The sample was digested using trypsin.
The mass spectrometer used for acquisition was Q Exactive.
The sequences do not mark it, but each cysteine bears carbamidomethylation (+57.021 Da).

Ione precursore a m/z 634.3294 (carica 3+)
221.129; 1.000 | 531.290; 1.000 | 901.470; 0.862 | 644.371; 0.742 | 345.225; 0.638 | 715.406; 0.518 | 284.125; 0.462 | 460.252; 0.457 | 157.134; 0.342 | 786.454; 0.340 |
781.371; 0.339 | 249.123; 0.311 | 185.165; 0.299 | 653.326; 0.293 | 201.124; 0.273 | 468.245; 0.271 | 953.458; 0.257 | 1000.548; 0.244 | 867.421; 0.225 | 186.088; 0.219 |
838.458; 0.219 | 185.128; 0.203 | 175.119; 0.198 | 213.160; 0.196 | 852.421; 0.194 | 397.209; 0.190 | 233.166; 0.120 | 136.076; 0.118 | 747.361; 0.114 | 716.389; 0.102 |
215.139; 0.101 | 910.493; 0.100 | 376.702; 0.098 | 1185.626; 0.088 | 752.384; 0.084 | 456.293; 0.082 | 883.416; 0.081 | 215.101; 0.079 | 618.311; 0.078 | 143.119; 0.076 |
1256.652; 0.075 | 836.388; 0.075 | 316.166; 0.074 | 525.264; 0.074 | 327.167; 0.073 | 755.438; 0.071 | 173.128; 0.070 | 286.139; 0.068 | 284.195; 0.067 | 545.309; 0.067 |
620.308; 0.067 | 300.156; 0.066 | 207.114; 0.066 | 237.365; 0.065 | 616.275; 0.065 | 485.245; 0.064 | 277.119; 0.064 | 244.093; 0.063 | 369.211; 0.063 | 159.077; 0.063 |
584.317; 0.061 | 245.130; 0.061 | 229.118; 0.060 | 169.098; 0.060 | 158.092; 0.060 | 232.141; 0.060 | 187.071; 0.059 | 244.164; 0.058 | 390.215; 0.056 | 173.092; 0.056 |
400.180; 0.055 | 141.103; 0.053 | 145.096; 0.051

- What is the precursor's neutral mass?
  By the relation M = (m/z − 1.00728) × 3, M is 1899.966 Da.

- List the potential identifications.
  TFPADLAGQVDAALADIGR
Estimated confidence: 99%

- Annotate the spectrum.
  221.129: a2
531.290: y5
901.470: y9
644.371: y6
345.225: y3
715.406: y7
284.125: int PAD
460.252: y4
157.134: int LA-CO
786.454: y8
249.123: b2
201.124: int DL-CO
468.245: int PADLA
1000.548: y10
186.088: int GQ
185.128: int LA
175.119: y1
397.209: int PADL
1185.626: y12
215.101: int VD
1256.652: y13
316.166: int FPA
525.264: int PADLAG
286.139: int VDA
300.156: int ADL
159.077: int AD-CO
584.317: y12-H2O++
245.130: int FP
229.118: int DL
169.098: int PA
158.092: y1-NH3
232.141: y2
187.071: int AD
400.180: int GQVD
141.103: int PA-CO

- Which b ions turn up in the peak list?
  b2.